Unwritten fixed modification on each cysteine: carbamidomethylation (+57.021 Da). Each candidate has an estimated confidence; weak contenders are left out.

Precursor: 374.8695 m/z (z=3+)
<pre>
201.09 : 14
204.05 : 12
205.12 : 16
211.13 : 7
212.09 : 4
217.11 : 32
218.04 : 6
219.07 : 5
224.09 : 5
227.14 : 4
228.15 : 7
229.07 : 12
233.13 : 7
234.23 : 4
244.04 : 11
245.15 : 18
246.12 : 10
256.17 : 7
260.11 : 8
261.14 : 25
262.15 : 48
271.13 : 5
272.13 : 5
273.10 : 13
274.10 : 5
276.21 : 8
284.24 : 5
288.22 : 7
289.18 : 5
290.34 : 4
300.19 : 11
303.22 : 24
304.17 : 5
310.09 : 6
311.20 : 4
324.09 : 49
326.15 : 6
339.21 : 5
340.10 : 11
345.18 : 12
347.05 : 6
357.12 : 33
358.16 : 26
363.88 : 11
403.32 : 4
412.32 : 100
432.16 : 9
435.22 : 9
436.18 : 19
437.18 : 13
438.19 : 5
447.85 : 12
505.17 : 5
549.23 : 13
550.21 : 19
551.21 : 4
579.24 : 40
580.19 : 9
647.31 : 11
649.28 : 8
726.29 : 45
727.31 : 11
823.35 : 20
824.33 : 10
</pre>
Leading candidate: IDAPFFEKR, probability 99%
Mods: none
Molecular formula: C53H79N13O14
Calculated mass: 1121.5869 Da
Error: -0.2 ppm
Cleavages seen: 7 of 8
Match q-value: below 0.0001
Protein: Stress response protein YhaX (yhaX, O07539)
Organism: Bacillus subtilis
Order not fixed by the main ion series: K8-R9
Annotation: 303.22 [y2], 432.16 [y3], 217.11 [y3 2+], 579.24 [y4], 726.29 [y5], 363.88 [y5 2+], 823.35 [y6], 412.32 [y6 2+], 447.85 [y7 2+], 505.17 [y8 2+], 229.07 [b2], 300.19 [b3], 273.10 [b5 2+], 211.13 [b2-H2O], 201.09 [a2], 580.19 [y4 iso1], 727.31 [y5 iso1], 824.33 [y6 iso1]

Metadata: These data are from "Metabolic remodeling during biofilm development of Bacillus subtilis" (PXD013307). Organism of origin: Bacillus subtilis subsp. subtilis NCIB 3610 = ATCC 6051 = DSM 10. Experimental condition: strain: NCIB 3610; material: pellicle biofilm cells; time: 28 h. Protease used: trypsin. Fragmentation type: HCD. MS2 resolution: low (0.5 m/z tolerance).